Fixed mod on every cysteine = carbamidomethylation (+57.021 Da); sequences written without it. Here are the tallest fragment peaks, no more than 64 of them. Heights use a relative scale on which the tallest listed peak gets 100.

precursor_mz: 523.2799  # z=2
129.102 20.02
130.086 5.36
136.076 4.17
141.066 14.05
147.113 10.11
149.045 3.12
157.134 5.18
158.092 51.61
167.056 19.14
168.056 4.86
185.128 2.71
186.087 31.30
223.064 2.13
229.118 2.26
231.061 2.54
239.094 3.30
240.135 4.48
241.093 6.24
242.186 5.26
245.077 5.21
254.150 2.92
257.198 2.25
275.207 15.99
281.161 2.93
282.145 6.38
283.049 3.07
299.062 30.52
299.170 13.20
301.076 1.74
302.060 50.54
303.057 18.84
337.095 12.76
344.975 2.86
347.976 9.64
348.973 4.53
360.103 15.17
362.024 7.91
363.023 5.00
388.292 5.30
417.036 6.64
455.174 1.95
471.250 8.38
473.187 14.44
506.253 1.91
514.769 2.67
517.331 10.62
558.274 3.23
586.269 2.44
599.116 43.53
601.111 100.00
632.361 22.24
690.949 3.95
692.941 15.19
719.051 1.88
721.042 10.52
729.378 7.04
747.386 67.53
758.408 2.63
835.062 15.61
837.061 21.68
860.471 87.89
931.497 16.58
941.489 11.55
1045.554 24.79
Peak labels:
mz,ion
147.113,y1+ +K
275.207,y2+ +K
388.292,y3+ +I
517.331,y4+ +E
632.361,y5+ +D
747.386,y6+ +N[Deamidated]
860.471,y7+ +L
186.087,b2+ +NA
299.170,b3+ +L
129.102,y1-H2O+
130.086,y1-NH3+
257.198,y2-H2O+
729.378,y6-H2O+
281.161,b3-H2O+
282.145,b3-NH3+
158.092,a2+
514.769,p-NH3++
1045.554,p+
360.103,int N[Deamidated]DE
473.187,int LN[Deamidated]DE
First choice: NALN[Deamidated]DEIKK
Confidence: near certain, 99%
Other contenders: nothing close
Modifications: deamidation on N4 | Elemental formula: C44H76N12O17 | Theoretical neutral mass: 1044.5451 Da | Backbone bonds with an ion: 7 of 8

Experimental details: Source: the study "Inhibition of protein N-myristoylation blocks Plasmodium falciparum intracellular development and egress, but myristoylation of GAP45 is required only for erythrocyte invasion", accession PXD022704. The sample was prepared from Plasmodium falciparum 3D7. Sample conditions: strain: 3D7; material: schizont-stage parasites (saponin-lysed infected erythrocytes); treatment: vehicle (DMSO); time: 11 hours labelling, 34 to 45 hours post-invasion; medium: RPMI 1640 with Albumax II; extract: YnMyr-labelled proteins, neutravidin enriched. Protein digestion was performed with trypsin. Data were collected on Q Exactive.